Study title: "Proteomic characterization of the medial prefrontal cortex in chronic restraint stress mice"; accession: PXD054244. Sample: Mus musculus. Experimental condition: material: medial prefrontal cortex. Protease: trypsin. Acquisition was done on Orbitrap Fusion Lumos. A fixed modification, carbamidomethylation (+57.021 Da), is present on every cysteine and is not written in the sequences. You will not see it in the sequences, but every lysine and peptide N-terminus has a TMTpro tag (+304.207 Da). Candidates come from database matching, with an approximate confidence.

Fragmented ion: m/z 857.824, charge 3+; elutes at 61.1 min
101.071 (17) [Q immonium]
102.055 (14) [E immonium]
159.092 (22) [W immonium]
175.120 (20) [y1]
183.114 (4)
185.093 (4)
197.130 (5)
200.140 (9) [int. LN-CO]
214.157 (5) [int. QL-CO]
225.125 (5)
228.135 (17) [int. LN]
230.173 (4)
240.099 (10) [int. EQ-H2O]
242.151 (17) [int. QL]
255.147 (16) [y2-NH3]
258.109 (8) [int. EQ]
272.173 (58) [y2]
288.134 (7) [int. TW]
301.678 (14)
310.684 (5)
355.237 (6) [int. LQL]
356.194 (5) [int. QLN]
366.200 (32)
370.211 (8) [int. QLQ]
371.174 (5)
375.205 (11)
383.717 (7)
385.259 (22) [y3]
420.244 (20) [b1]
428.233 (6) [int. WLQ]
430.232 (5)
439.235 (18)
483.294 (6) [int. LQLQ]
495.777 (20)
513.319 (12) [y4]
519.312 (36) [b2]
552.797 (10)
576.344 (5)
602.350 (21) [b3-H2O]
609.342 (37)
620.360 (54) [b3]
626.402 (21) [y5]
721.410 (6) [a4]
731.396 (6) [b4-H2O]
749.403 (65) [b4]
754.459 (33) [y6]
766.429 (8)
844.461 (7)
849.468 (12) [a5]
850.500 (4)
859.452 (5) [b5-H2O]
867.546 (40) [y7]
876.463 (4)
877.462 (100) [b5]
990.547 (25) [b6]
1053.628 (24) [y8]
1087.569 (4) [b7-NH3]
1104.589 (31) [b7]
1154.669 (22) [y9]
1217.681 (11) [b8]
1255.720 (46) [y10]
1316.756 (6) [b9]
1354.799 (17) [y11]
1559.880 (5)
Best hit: DVTEQLNLVTTWLQLQIPR
Confidence in the match: 0.99
PTMs: only the fixed ones | Calculated monoisotopic mass: 2570.4393 Da | Cleavages seen: 18 of 18